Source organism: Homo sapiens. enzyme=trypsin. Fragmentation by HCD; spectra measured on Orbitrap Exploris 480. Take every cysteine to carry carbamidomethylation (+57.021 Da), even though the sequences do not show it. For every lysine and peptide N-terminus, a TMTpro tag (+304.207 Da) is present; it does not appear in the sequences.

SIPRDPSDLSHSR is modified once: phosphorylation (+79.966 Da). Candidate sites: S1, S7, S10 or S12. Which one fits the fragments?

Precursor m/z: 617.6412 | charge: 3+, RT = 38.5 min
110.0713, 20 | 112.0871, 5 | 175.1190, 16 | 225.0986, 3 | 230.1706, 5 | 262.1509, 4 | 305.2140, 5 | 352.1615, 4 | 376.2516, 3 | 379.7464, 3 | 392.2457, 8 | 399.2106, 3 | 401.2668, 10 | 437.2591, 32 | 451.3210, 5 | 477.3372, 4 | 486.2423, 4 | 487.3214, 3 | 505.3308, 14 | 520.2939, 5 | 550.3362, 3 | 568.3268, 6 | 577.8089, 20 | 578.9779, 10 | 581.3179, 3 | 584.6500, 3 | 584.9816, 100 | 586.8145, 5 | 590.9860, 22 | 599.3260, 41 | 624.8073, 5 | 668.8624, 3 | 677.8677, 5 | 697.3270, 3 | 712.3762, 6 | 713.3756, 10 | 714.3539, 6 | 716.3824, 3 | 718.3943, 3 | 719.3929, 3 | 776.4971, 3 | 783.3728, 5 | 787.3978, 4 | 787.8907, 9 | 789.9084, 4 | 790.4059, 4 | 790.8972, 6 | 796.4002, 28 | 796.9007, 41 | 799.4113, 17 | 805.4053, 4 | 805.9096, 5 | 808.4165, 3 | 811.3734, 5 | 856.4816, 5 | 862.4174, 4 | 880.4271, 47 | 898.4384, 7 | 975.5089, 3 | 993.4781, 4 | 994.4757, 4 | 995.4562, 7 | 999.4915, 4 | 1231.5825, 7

Site assignment: S7 (SIPRDPS[Phospho]DLSHSR). The site that agrees with y4 at 486.2423, y5 at 599.3260 and y6 at 714.3539 is S7 and not S10. It is S7, and not S12, that fits y2 at 262.1509, y5 at 599.3260 and y6 at 714.3539. Take b1 at 392.2457, b5²⁺ at 437.2591 and b2 at 505.3308: this evidence fits S7 and not S1.

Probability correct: 0.99
Ion assignments:
ion	m/z
y1	175.1190
y2	262.1509
y3	399.2106
y4	486.2423
y5	599.3260
y6	714.3539
b1	392.2457
b2	505.3308
b4²⁺	379.7464
b5²⁺	437.2591
y5-H2O	581.3179
y6-NH3	697.3270
y7-H3PO4	783.3728
y8-H3PO4	880.4271
y9-H3PO4	995.4562
y11-H3PO4²⁺	624.8073
b2-H2O	487.3214
b5-NH3	856.4816
b7-H3PO4²⁺	520.2939
b8-H3PO4²⁺	577.8089
b10-H3PO4²⁺	677.8677
b12-H3PO4²⁺	789.9084
a2	477.3372
precursor-H3PO4³⁺	584.9816
internal-SH	225.0986
imm(H)	110.0713
imm(R-NH3)	112.0871
cleaved tag	305.2140
b12-H3PO4²⁺ isotope	790.4059